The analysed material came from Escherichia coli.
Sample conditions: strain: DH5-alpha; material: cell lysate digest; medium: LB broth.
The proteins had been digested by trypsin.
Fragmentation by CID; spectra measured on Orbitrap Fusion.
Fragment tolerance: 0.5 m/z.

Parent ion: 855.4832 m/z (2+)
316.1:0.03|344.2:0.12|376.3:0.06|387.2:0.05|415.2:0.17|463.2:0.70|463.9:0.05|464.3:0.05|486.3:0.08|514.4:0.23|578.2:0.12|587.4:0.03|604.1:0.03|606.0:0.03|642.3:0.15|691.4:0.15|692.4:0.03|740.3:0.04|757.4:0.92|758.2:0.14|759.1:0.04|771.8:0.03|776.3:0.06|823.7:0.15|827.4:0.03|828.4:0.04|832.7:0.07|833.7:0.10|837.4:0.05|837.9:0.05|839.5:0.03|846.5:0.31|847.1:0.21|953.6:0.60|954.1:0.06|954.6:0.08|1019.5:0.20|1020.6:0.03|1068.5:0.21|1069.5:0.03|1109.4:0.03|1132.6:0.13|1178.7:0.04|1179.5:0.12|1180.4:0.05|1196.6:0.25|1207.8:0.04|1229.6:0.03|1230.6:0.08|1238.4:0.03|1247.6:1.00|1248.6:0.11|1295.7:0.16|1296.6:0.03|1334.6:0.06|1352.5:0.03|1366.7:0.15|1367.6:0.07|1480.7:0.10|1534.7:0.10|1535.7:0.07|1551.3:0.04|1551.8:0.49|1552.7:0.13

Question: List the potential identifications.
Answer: [+229.1629]-NAVQDVYLDSK[+229.1629] (confident)

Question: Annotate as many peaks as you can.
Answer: 316.1 is a1, 344.2 is b1, 376.3 is y1, 387.2 is a2, 415.2 is b2, 463.2 is y2, 486.3 is a3, 514.4 is b3, 578.2 is y3, 642.3 is b4, 691.4 is y4, 692.4 is y4 iso1, 740.3 is b5-NH3, 757.4 is b5, 758.2 is b5 iso1, 828.4 is a6, 837.4 is y5-NH3, 839.5 is b6-NH3, 846.5 is precursor-H2O^2+, 953.6 is y6, 1019.5 is b7, 1020.6 is b7 iso1, 1068.5 is y7, 1069.5 is y7 iso1, 1132.6 is b8, 1178.7 is y8-H2O, 1179.5 is y8-NH3, 1180.4 is y8-NH3 iso1, 1196.6 is y8, 1229.6 is b9-H2O, 1230.6 is b9-NH3, 1247.6 is b9, 1248.6 is b9 iso1, 1295.7 is y9, 1296.6 is y9 iso1, 1334.6 is b10, 1366.7 is y10, 1367.6 is y10 iso1